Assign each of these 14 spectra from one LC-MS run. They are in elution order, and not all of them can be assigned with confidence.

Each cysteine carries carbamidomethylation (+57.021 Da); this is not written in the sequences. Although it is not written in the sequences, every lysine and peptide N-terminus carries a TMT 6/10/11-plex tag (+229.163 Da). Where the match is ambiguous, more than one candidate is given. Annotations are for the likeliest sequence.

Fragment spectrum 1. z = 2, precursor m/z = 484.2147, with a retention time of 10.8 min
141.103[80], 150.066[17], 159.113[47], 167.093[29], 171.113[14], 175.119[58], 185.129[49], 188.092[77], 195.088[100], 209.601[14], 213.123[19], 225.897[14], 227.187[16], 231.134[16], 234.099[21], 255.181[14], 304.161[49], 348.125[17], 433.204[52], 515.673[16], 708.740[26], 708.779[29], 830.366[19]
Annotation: nothing assigned
Plausible peptides: unknown

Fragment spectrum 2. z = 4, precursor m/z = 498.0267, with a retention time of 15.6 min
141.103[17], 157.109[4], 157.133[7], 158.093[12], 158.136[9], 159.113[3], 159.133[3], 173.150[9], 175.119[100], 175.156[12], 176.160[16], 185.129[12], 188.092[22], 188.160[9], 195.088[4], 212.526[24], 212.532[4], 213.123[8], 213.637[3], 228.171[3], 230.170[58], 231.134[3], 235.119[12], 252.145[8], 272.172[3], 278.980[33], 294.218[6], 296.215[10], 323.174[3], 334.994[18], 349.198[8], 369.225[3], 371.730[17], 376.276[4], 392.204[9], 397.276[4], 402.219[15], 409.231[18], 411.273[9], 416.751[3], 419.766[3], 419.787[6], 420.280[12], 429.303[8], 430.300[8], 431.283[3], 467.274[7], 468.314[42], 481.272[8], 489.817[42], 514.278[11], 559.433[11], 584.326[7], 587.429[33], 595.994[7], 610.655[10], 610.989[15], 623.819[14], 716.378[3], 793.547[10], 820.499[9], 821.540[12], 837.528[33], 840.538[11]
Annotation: nothing assigned
Plausible peptides: unidentified

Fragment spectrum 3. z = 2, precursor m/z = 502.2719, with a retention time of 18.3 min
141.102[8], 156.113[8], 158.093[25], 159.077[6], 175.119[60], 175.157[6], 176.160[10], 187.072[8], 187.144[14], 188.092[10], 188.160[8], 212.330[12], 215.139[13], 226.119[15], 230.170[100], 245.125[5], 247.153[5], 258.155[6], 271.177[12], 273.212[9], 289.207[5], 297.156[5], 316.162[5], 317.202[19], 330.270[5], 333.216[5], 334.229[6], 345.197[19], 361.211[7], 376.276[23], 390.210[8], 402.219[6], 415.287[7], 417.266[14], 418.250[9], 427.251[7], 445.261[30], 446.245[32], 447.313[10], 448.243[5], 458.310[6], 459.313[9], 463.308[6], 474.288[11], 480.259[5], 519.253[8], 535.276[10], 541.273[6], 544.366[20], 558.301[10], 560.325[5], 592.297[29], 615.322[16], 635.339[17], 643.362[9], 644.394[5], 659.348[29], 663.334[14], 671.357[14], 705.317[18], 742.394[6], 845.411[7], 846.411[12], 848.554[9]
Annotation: 175.12: y1+; 558.30: y5+; 659.35: y6+; 345.20: b1+; 446.25: b2+; 671.36: b4+; 742.39: b5+; 158.09: y1-NH3+; 245.13: y2-NH3+; 316.16: y3-NH3+; 541.27: y5-NH3+; 317.20: a1+; 418.25: a2+; 643.36: a4+; 297.16: internal PQA; 230.17: intact tag
Plausible peptides: {"DTPQASR": "leaning"}

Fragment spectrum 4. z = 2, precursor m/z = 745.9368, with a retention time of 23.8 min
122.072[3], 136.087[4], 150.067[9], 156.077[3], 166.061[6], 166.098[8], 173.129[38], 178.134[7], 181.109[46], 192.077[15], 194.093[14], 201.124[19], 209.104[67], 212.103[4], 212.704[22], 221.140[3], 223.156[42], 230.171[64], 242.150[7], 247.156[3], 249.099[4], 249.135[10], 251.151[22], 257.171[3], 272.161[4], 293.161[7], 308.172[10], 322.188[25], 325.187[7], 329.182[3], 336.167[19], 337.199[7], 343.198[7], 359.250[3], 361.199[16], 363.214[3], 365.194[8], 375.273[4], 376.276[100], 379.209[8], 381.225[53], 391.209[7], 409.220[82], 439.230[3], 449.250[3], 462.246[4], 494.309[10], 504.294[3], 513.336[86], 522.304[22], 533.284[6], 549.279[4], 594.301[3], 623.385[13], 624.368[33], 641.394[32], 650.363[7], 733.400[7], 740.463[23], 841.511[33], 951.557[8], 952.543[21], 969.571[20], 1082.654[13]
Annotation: nothing assigned
Plausible peptides: unidentified

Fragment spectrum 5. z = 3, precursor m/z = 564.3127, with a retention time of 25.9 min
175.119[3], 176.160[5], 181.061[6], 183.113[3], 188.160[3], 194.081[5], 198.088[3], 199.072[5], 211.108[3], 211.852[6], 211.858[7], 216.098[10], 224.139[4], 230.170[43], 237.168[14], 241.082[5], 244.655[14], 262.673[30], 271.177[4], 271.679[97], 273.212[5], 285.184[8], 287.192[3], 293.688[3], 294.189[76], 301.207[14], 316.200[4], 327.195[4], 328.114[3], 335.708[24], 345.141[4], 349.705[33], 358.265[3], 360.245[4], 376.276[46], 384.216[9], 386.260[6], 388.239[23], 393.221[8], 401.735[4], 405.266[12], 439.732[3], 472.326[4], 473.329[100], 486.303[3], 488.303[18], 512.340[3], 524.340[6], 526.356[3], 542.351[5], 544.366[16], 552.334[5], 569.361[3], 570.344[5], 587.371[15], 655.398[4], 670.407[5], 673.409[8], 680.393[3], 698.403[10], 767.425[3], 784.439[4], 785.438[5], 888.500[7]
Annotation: nothing assigned
Plausible peptides: unassigned

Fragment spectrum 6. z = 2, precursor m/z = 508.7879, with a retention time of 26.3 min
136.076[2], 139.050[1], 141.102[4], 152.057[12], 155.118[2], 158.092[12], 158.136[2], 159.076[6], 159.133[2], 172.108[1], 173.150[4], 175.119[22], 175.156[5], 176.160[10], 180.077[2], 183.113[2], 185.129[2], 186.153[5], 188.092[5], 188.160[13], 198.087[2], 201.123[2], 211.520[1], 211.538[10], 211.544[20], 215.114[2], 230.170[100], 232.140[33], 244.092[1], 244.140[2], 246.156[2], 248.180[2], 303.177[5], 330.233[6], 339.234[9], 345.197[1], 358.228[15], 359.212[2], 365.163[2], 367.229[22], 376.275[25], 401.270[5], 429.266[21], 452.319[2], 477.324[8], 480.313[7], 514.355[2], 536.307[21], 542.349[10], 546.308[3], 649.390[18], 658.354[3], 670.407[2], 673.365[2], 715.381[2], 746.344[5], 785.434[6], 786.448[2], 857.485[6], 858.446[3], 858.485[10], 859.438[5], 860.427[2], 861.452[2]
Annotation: 175.12: y1+; 232.14: y2+; 358.23: b2+; 429.27: b3+; 542.35: b4+; 670.41: b5+; 785.43: b6+; 158.09: y1-NH3+; 215.11: y2-NH3+; 330.23: a2+; 401.27: a3+; 514.36: a4+; 230.17: intact tag
Plausible peptides: {"GAAIQDGR": "leaning"}

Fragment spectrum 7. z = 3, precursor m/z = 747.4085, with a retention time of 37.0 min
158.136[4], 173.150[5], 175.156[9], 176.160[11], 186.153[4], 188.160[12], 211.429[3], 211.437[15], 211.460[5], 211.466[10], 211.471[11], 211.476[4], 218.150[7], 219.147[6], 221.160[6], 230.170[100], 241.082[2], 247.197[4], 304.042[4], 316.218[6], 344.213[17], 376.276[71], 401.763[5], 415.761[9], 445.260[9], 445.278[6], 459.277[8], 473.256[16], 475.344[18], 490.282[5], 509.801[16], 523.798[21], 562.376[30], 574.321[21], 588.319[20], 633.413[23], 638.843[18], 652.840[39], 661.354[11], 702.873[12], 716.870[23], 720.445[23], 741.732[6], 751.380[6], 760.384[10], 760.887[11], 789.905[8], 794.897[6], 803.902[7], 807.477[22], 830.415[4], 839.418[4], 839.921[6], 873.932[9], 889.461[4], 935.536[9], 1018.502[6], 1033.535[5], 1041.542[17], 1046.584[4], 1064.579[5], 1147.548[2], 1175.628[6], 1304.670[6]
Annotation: nothing assigned
Plausible peptides: no peptide assigned
Seems to contain ions of: NEKSEEEQSSASVK, 3+, precursor 747.07. Ions: 376.28: y1+; 473.26: b2+; 475.34: y2+; 562.38: y3+; 633.41: y4+; 720.45: y5+; 807.48: y6+; 935.54: y7+; 1046.58: b5+; 1064.58: y8+; 1175.63: b6+; 1304.67: b7+

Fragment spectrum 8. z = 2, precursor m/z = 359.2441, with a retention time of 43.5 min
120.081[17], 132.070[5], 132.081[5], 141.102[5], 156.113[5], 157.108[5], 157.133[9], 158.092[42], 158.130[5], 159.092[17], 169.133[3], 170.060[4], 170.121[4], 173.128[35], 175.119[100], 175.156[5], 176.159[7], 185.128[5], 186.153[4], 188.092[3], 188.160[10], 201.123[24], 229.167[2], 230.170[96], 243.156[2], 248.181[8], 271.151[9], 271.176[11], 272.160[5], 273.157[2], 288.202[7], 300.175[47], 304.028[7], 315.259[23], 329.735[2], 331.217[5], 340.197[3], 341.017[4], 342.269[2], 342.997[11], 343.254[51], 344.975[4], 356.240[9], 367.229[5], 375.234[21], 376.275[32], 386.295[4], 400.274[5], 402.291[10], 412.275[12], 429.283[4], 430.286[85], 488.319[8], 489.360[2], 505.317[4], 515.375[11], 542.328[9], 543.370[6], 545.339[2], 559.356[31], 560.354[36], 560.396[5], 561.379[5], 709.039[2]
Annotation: nothing assigned
Plausible peptides: not identified

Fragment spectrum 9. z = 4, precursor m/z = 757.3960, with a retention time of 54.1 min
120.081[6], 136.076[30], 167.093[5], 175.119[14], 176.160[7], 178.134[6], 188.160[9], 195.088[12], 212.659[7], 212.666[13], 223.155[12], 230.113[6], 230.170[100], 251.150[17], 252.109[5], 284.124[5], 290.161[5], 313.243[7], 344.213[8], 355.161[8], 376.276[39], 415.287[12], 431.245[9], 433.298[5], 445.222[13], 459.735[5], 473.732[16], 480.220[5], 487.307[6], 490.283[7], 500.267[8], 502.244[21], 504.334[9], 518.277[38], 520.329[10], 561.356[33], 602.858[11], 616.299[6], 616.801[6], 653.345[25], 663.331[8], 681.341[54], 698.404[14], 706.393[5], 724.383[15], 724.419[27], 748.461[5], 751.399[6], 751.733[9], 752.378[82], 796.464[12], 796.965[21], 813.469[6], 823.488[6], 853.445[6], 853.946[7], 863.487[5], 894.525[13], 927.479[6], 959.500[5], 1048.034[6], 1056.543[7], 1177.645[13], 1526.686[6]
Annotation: nothing assigned
Plausible peptides: unknown

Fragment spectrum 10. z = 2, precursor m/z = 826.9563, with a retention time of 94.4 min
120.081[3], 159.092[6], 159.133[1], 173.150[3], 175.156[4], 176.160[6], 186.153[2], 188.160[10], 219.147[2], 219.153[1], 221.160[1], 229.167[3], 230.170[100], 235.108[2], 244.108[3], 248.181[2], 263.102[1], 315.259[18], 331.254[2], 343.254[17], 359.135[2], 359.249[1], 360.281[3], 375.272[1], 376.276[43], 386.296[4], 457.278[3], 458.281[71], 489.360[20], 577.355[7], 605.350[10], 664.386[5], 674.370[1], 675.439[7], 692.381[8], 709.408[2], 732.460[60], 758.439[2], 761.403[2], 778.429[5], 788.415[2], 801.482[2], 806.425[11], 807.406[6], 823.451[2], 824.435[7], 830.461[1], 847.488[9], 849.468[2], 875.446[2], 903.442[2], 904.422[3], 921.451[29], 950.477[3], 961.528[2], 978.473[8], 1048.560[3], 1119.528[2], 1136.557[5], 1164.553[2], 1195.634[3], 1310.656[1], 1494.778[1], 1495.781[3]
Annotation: nothing assigned
Plausible peptides: unassigned

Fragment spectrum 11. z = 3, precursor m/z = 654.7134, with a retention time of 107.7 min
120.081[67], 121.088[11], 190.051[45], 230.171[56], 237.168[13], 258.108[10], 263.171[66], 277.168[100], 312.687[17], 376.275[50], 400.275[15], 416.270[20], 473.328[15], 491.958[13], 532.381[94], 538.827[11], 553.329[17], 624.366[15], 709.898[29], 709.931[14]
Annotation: nothing assigned
Plausible peptides: no peptide assigned

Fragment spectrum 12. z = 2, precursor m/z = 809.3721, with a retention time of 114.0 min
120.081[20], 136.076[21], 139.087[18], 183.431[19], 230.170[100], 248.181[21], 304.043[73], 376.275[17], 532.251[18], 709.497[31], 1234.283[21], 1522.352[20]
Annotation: nothing assigned
Plausible peptides: no peptide assigned

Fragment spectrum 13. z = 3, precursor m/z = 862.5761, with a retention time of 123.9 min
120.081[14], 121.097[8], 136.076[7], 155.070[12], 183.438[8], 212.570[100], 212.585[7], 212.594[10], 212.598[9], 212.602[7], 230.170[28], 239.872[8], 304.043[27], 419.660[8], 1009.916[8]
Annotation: nothing assigned
Plausible peptides: not identified

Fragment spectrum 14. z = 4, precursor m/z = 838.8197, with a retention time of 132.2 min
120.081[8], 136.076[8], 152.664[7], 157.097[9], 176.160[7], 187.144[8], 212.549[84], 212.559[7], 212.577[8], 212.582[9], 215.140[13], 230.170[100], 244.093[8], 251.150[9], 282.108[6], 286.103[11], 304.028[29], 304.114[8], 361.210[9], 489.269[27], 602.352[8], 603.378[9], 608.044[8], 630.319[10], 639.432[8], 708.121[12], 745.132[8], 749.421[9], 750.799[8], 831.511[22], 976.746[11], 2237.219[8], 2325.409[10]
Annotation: nothing assigned
Plausible peptides: not identified

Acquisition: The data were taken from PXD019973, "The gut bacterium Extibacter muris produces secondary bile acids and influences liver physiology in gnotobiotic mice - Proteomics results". Organism: Mus musculus. Recorded for this sample: material: liver. Digestion enzyme: trypsin. Instrument = Q Exactive HF.